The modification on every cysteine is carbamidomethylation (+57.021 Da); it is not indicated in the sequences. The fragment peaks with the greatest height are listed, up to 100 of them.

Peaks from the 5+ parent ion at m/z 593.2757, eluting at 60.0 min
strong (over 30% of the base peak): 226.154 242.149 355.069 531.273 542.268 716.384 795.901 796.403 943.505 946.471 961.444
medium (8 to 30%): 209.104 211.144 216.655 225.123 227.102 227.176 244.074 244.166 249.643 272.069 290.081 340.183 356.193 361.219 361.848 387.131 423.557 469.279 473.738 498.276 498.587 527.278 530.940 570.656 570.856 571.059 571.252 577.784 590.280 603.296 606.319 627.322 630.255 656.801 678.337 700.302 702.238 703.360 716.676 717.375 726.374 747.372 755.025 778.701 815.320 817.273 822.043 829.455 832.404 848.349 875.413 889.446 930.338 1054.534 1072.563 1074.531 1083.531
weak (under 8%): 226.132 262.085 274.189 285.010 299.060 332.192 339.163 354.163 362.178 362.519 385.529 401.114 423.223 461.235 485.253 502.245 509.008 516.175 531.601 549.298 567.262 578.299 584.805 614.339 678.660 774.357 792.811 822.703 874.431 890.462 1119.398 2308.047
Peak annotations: 274.19 [y2], 361.22 [y3], 498.28 [y4], 249.64 [y4²⁺], 627.32 [y5], 889.45 [y7], 946.47 [y8], 473.74 [y8²⁺], 1083.53 [y9], 542.27 [y9²⁺], 361.85 [y9³⁺], 577.78 [y10²⁺], 385.53 [y10³⁺], 423.22 [y11³⁺], 747.37 [y13²⁺], 498.59 [y13³⁺], 795.90 [y14²⁺], 530.94 [y14³⁺], 678.34 [y18³⁺], 1074.53 [y19²⁺], 716.68 [y19³⁺], 755.03 [y20³⁺], 778.70 [y21³⁺], 570.66 [y25⁵⁺], 211.14 [b2], 340.18 [b3], 700.30 [b6], 815.32 [b7], 930.34 [b8], 848.35 [b15²⁺], 387.13 [int. PEC], 516.18 [int. PECE], 549.30 [int. PKPPE], 702.24 [int. PECEAD], 423.56 [y11³⁺ 13C], 570.86 [y25⁵⁺ 13C], 571.06 [y25⁵⁺ 13C2], 796.40 [y14²⁺ 13C]
Best match: LPECEADDGCPKPPEIAHGYVEHSVR (99%)
PTMs: only the fixed ones
Share of listed intensity explained: 42%
Bond coverage: 18 of 25
Source protein: Haptoglobin (HP, P00738)
Species: Homo sapiens
Another precursor seems to contribute: IQNILTEEPK, 2+, precursor 592.83. Ions: 242.15 [b2], 244.17 [y2], 356.19 [b3], 469.28 [b4], 603.30 [y5], 716.38 [y6], 943.51 [y8]

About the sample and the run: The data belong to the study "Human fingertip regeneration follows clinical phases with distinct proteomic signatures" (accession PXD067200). Sample from Homo sapiens. Sample conditions: material: wound fluid; clinical group: fingertip amputation wound; treatment: silicone finger cap. For digestion, trypsin was used. Instrument of acquisition: Q Exactive HF.